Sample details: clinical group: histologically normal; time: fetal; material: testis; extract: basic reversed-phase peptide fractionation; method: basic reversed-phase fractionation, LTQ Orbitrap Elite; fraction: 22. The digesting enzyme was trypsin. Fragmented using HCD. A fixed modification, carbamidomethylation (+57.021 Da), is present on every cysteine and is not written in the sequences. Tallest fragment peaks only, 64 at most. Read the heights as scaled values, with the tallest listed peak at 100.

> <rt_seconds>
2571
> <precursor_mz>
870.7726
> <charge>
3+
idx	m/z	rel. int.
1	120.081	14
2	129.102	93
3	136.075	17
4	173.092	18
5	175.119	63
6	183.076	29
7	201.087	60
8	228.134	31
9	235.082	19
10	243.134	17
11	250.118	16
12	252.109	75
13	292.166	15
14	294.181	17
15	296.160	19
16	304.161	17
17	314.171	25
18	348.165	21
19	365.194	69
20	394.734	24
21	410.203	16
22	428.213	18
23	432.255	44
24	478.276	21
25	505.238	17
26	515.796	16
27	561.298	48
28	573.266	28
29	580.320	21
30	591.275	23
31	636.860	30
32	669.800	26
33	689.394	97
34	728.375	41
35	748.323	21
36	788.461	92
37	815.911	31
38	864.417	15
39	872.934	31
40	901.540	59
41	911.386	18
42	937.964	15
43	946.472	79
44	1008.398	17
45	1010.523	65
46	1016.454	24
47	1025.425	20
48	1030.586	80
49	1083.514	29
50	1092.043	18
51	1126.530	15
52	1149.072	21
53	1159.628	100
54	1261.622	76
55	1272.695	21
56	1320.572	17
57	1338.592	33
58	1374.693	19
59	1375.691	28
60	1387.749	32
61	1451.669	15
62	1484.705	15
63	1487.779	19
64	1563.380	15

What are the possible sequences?
* EALNYKFNDQDIEEIVKEKER 99%

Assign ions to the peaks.
| m/z | ion |
|---|---|
| 120.081 | F immonium |
| 136.075 | Y immonium |
| 173.092 | a2 |
| 175.119 | y1 |
| 183.076 | b2-H2O |
| 201.087 | b2 |
| 228.134 | int(LN) |
| 243.134 | int(IE) |
| 292.166 | int(YK) |
| 296.160 | b3-H2O |
| 304.161 | y2 |
| 314.171 | b3 |
| 394.734 | y6++ |
| 410.203 | b4-H2O |
| 428.213 | b4 |
| 432.255 | y3 |
| 505.238 | int(KFND) |
| 515.796 | y8++ |
| 561.298 | y4 |
| 573.266 | b5-H2O |
| 580.320 | y9++ |
| 591.275 | b5 |
| 636.860 | y10++ |
| 669.800 | b11++ |
| 689.394 | y5 |
| 788.461 | y6 |
| 815.911 | y13++ |
| 864.417 | y14-NH3++ |
| 872.934 | y14++ |
| 901.540 | y7 |
| 937.964 | y15-NH3++ |
| 946.472 | y15++ |
| 1010.523 | y16++ |
| 1030.586 | y8 |
| 1092.043 | y17++ |
| 1149.072 | y18++ |
| 1159.628 | y9 |
| 1320.572 | b11-H2O |
| 1338.592 | b11 |
| 1387.749 | y11 |
| 1451.669 | b12 |
Looks chimeric with: NHLLPDIVTCVQSSR (2+), giving b2 252.109, b3 365.194, b4 478.276, y11 1261.622, y12 1374.693, y13 1487.779